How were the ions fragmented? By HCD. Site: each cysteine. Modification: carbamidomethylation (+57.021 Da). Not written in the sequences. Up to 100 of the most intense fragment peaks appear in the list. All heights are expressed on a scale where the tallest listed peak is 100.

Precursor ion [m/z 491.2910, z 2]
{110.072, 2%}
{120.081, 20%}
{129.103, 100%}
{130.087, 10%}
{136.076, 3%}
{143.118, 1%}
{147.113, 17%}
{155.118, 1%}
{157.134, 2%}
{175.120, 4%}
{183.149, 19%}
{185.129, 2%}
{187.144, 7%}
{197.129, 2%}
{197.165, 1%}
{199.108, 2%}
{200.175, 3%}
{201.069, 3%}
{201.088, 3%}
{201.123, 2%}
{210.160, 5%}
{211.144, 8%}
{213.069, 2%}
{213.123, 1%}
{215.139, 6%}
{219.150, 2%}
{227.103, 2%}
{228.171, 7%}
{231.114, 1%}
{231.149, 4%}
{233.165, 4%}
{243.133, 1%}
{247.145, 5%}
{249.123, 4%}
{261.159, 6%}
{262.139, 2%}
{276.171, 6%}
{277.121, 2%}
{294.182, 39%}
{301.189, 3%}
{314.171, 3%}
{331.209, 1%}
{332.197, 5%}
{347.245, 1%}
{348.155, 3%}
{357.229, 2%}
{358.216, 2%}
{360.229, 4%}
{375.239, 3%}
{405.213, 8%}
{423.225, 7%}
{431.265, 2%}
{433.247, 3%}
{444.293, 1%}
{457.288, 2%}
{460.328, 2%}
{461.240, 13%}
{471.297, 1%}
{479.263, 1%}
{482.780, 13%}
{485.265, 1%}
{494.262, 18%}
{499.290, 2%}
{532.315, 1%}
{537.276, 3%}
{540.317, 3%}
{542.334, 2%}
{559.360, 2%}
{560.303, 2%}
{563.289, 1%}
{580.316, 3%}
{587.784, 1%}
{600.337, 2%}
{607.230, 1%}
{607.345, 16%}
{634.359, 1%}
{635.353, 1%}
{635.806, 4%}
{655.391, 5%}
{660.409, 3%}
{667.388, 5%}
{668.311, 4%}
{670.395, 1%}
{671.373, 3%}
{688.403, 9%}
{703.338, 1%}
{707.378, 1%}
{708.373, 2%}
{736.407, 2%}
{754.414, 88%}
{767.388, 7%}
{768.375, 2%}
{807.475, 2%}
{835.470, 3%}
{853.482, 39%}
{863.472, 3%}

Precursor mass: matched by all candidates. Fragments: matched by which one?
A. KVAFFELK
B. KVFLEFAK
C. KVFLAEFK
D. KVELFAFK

Select C (KVFLAEFK). For the b and y ions, the match counts are 5 for A, 8 for B, 12 for C and 7 for D.

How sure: 99%
Explained peaks:
147.113: y1
294.182: y2
423.225: y3
494.262: y4
607.345: y5
754.414: y6
853.482: y7
228.171: b2
375.239: b3
559.360: b5
688.403: b6
835.470: b7
129.103: y1-H2O
130.087: y1-NH3
276.171: y2-H2O
405.213: y3-H2O
736.407: y6-H2O
210.160: b2-H2O
211.144: b2-NH3
357.229: b3-H2O
358.216: b3-NH3
471.297: b4-NH3
542.334: b5-NH3
670.395: b6-H2O
671.373: b6-NH3
200.175: a2
347.245: a3
660.409: a6
807.475: a7
482.780: prec-NH3(2+)
157.134: internal LA-CO
185.129: internal LA
201.088: internal AE
219.150: internal VF-CO
233.165: internal FL-CO
247.145: internal VF
249.123: internal EF-CO
261.159: internal FL
277.121: internal EF
314.171: internal LAE
332.197: internal FLA
348.155: internal AEF
360.229: internal VFL
431.265: internal VFLA
461.240: internal FLAE
120.081: immonium F